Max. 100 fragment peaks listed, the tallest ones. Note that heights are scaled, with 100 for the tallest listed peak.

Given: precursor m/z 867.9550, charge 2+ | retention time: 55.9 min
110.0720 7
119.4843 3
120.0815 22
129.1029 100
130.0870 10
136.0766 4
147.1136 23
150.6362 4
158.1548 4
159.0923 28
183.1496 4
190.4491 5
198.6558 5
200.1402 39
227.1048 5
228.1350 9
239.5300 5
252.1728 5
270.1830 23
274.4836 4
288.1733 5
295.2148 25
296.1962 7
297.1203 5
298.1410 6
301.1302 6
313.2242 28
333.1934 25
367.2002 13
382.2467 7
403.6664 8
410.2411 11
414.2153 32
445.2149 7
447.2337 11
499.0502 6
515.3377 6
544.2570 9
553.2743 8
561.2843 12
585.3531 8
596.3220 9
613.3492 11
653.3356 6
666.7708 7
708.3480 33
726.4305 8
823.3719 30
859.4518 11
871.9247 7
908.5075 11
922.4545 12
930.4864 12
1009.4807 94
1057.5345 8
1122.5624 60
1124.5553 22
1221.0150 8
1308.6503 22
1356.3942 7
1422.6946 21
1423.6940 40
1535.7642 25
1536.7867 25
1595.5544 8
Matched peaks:
147.1136	y1
333.1934	y2
447.2337	y3
561.2843	y4
708.3480	y5
823.3719	y6
922.4545	y7
1009.4807	y8
1122.5624	y9
1308.6503	y10
1422.6946	y11
1535.7642	y12
200.1402	b2
313.2242	b3
613.3492	b5
726.4305	b6
129.1029	y1-H2O
130.0870	y1-NH3
544.2570	y4-NH3
553.2743	y9-NH3²⁺
295.2148	b3-H2O
296.1962	b3-NH3
410.2411	b4-NH3
596.3220	b5-NH3
585.3531	a5
859.4518	precursor-NH3²⁺
228.1350	int(LN)
301.1302	int(NW)
414.2153	int(LNW)
120.0815	imm(F)
159.0923	imm(W)
Interpretation: AKLNWLSVDFNNWK 0.99
Mods: none | Precursor error: +3.7 ppm | Bonds covered: 12 of 13 | Taxon: Homo sapiens | Observed mass: 1733.895 Da

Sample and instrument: Organism of origin: Homo sapiens. Protease used: trypsin. Note that fragmentation was by HCD.